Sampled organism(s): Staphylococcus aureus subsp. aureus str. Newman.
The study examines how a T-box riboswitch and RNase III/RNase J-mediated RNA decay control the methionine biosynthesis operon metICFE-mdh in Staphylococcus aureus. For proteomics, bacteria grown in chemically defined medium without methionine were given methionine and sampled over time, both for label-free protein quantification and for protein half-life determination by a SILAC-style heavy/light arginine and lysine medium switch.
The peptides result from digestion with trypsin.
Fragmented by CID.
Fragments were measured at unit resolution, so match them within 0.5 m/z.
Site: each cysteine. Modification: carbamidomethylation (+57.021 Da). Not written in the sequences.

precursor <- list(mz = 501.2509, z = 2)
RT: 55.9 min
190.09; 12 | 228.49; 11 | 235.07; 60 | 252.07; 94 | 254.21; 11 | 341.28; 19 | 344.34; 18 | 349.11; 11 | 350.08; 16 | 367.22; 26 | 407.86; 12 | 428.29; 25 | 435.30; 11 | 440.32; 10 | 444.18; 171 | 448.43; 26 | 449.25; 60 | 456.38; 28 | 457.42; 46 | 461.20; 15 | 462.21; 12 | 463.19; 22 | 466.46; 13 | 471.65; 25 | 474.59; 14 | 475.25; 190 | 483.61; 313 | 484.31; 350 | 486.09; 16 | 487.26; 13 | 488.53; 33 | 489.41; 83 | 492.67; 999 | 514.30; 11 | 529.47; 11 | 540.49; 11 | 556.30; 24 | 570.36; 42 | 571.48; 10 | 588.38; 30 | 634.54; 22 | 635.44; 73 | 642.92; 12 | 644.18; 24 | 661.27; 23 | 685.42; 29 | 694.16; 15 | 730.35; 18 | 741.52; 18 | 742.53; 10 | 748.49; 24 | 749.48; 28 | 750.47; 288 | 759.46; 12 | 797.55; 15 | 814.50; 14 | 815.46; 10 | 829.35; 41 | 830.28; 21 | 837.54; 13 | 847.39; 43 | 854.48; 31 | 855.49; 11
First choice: NHDFFSVK[+8.0142], 99%
Mods: a heavy SILAC label on K8; Calculated mass: 1000.4858 Da; Precursor mass error: +1.5 ppm; Explained intensity: 50%; Bond coverage: 6 of 7; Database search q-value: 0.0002; Order taken from the database: none
Peak identities:
190.09; 12 ? | 228.49; 11 ? | 235.07; 60 b2-NH3 | 252.07; 94 b2 | 254.21; 11 ? | 341.28; 19 ? | 344.34; 18 ? | 349.11; 11 ? | 350.08; 16 ? | 367.22; 26 b3 | 407.86; 12 ? | 428.29; 25 ? | 435.30; 11 ? | 440.32; 10 ? | 444.18; 171 y7^2 | 448.43; 26 ? | 449.25; 60 ? | 456.38; 28 ? | 457.42; 46 ? | 461.20; 15 ? | 462.21; 12 ? | 463.19; 22 ? | 466.46; 13 ? | 471.65; 25 ? | 474.59; 14 ? | 475.25; 190 ? | 483.61; 313 ? | 484.31; 350 ? | 486.09; 16 ? | 487.26; 13 ? | 488.53; 33 ? | 489.41; 83 ? | 492.67; 999 precursor-H2O^2 | 514.30; 11 ? | 529.47; 11 ? | 540.49; 11 ? | 556.30; 24 ? | 570.36; 42 ? | 571.48; 10 ? | 588.38; 30 ? | 634.54; 22 ? | 635.44; 73 y5 | 642.92; 12 ? | 644.18; 24 ? | 661.27; 23 b5 | 685.42; 29 ? | 694.16; 15 ? | 730.35; 18 ? | 741.52; 18 ? | 742.53; 10 ? | 748.49; 24 b6 | 749.48; 28 ? | 750.47; 288 y6 | 759.46; 12 ? | 797.55; 15 ? | 814.50; 14 ? | 815.46; 10 ? | 829.35; 41 b7-H2O | 830.28; 21 b7-H2O isotope | 837.54; 13 ? | 847.39; 43 b7 | 854.48; 31 ? | 855.49; 11 ?